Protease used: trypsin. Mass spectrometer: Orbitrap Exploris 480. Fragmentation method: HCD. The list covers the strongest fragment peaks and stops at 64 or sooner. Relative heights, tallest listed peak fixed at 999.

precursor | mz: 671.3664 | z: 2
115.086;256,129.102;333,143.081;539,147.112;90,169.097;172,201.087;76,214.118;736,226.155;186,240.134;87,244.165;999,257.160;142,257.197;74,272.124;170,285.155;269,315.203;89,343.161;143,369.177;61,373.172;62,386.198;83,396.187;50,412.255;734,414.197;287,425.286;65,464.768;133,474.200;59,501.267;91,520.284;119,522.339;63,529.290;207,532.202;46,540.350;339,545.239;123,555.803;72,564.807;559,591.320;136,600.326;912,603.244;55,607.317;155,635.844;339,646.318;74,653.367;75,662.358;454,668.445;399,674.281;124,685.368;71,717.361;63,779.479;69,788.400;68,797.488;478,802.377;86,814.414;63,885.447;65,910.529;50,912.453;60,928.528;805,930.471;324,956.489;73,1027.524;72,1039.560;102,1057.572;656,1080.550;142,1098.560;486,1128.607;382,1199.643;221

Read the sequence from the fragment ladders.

For the precursor at m/z 671.3664 in charge state 2+, the neutral mass is 1340.718 Da.

y series (read from the C-terminus; start 19.018, water plus a proton):
y1 147.112: +128.094 = K
y2 244.165: +97.053 = P
y3 315.203: +71.038 = A
y4 412.255: +97.052 = P
y5 540.350: +128.095 = K
y6 668.445: +128.095 = K
y7 797.488: +129.043 = E
y8 928.528: +131.040 = M
y9 1057.572: +129.044 = E
y10 1128.607: +71.035 = A
y11 1199.643: +71.036 = A
MH+ - last y ion: 142.08 = tentatively A + A

In the b series, reading runs from the N-terminus and begins at a proton (1.007):
b2 143.081: +142.074 = tentatively A + A
b3 214.118: +71.037 = A
b4 285.155: +71.037 = A
b5 414.197: +129.042 = E
b6 545.239: +131.042 = M
b7 674.281: +129.042 = E
b8 802.377: +128.096 = K
b9 930.471: +128.094 = K
b10 1027.524: +97.053 = P
b11 1098.560: +71.036 = A
Delta (MH+ - H2O - last b): 225.15 = a gap, perhaps K + P

That gives <gap 142.074>AAEMEKKPAPK; these steps do not settle the rest.

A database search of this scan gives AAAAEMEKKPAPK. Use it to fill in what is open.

The gap of 142.074 is AA, calculated 142.074.
Peptide mass: 1340.712 Da (calculated).

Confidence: 99%
Annotated peaks:
115.086: a2
129.102: y1-H2O
143.081: b2
147.112: y1
169.097: int PA
201.087: int AE
214.118: b3
226.155: y2-H2O
244.165: y2
257.160: a4
257.197: int KK
272.124: int AAE
285.155: b4
315.203: y3
343.161: int AAAE
396.187: b5-H2O
412.255: y4
414.197: b5
425.286: int KKPA
464.768: y8++
520.284: y9-H2O++
529.290: y9++
540.350: y5
545.239: b6
555.803: y10-H2O++
564.807: y10++
591.320: y11-H2O++
600.326: y11++
635.844: y12++
662.358: precursor-H2O++
668.445: y6
674.281: b7
779.479: y7-H2O
797.488: y7
802.377: b8
912.453: b9-H2O
928.528: y8
930.471: b9
1027.524: b10
1039.560: y9-H2O
1057.572: y9
1080.550: b11-H2O
1098.560: b11
1128.607: y10
1199.643: y11